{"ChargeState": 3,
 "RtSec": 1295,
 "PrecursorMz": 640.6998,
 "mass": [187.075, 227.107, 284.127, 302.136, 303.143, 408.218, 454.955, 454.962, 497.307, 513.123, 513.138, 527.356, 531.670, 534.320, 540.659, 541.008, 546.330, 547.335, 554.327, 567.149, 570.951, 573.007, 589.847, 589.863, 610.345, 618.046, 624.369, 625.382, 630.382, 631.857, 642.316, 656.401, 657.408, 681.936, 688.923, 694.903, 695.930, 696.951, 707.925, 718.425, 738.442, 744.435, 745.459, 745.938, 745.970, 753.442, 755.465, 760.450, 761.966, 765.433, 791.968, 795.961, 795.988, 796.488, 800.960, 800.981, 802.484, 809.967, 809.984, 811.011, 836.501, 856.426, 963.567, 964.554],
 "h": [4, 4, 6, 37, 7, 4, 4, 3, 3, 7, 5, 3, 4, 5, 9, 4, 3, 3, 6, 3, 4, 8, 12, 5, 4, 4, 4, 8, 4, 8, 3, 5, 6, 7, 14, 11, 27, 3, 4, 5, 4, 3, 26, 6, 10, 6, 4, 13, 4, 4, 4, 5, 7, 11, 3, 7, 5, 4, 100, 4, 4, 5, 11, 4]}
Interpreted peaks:
ion	m/z
y2-H2O	187.075
y3-H2O	284.127
y3	302.136
b10 2+	546.330
b11 2+	589.847
b12-H2O 2+	630.382
b13 2+	695.930
b14 2+	745.459
b7	765.433
b15-H2O 2+	800.981
b15 2+	809.984
b9	963.567
Best candidate: ALVHKDTVVKSVIVEPEG
Conf.: fairly high, 90%
PTMs: none; Formula: C86H146N22O27; Explained intensity: 46%; Cleavages seen: 7 of 17; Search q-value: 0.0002; Precursor neutral mass: 1919.078 Da; Residues whose order the peaks leave open: A1-T7, V12-I13, P16-G18

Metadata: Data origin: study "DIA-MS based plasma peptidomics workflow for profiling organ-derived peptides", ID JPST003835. The sample material stems from Mus musculus. Digestion enzyme: none used. The instrument was timsTOF HT.